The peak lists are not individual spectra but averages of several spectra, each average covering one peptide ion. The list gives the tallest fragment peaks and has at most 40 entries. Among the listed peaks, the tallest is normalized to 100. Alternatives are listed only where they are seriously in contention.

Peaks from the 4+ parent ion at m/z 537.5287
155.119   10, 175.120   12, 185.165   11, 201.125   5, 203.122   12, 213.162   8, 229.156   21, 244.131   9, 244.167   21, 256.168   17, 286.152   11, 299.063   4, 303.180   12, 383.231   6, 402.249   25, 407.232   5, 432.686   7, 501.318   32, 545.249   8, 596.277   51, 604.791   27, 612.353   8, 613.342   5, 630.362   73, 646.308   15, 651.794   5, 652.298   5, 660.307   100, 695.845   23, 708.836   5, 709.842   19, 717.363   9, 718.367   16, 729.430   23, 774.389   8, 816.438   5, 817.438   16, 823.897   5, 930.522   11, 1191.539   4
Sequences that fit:
* VMGQALPELVDQVVEVVQR + a potassium ion in place of a proton (+37.956 Da) (site open) - probable
From protein: UPF0250 protein YbeD (ybeD, P0A8J4); Species: Escherichia coli
Peak labels: {"y_5": 630.362, "y_4": 501.318, "y_3": 402.249, "y_6": 729.430, "y_2": 303.180, "a_2": 203.122, "y_1": 175.120, "y_2-NH3": 286.152, "y_12-NH3++": 717.363, "y_5-H2O": 612.353}

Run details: Species sampled: Escherichia coli. Fragmentation | HCD.